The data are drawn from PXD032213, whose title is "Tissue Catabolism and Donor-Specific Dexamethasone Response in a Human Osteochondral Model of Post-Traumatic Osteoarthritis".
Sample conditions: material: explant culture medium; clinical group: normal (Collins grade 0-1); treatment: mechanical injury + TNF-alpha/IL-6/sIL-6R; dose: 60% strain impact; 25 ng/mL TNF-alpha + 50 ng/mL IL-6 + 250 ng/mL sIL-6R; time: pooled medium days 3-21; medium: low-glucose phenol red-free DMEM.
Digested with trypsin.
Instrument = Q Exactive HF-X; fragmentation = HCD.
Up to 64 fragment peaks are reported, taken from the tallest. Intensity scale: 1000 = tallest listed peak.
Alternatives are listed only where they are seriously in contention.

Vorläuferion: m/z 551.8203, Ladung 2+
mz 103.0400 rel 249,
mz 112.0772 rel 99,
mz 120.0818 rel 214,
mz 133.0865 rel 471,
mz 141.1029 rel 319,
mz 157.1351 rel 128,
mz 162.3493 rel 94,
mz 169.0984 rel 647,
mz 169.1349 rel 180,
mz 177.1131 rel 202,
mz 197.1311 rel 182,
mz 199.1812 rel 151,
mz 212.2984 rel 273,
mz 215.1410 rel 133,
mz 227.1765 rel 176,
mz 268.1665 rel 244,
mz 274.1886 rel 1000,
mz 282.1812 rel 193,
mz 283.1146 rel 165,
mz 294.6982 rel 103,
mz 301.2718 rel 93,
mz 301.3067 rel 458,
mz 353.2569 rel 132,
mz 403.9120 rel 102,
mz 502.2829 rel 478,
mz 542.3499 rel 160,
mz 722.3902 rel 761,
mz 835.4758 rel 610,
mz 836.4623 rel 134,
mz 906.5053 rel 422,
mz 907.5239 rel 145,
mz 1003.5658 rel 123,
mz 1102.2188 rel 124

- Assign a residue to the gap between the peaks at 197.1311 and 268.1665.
  For a gap of 71.0354, the match is alanine (A), with residue mass 71.0371.

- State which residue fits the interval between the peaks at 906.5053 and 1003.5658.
  Observed 97.0605, residue mass 97.0528, matched to proline (P).

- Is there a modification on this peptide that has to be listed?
  No reportable modification.

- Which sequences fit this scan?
  1. VPALGYLDVR - 99%

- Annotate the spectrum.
  y2+ at 274.1886, y6+ at 722.3902, y7+ at 835.4758, y8+ at 906.5053, y9+ at 1003.5658, y9++ at 502.2829, b2+ at 197.1311, b3+ at 268.1665, a2+ at 169.1349, int PA-CO at 141.1029, int PA at 169.0984, int PAL at 282.1812